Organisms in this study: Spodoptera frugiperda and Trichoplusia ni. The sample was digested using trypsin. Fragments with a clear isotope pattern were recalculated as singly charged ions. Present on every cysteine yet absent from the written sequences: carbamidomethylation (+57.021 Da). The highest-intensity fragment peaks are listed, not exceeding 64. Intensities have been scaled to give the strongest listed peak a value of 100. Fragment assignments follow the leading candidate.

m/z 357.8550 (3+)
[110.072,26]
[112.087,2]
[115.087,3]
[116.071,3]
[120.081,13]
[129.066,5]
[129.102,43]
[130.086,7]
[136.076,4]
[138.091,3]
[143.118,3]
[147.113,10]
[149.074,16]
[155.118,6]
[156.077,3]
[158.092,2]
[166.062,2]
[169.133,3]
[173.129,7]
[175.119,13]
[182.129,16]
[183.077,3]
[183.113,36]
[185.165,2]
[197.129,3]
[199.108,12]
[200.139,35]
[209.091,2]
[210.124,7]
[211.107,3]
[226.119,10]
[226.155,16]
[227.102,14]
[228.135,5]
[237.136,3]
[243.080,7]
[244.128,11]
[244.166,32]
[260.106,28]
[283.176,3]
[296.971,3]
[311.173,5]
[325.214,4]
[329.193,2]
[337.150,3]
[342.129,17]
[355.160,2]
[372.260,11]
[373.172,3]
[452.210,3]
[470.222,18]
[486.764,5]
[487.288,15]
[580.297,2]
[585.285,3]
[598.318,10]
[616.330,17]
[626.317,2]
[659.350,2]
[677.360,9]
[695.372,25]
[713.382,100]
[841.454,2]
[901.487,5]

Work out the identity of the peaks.
- y1-18, 129.102
- y1-17, 130.086
- y1, 147.113
- y2-18, 226.155
- b2-17, 243.080
- y2, 244.166
- b2, 260.106
- internal-PED, 342.129
- internal-EDK-18, 355.160
- y3, 372.260
- internal-EDK, 373.172
- internal-PEDK, 470.222
- y4, 487.288
- y5-18, 598.318
- y5, 616.330
- y6-18, 695.372
- y6, 713.382

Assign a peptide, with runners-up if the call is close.
MQVPEDKPK
Estimated confidence: 99%

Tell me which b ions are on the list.
b2.

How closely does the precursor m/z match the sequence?
The calculated value is m/z 357.8550, and the resulting error is +0.1 ppm.

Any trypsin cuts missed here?
None present.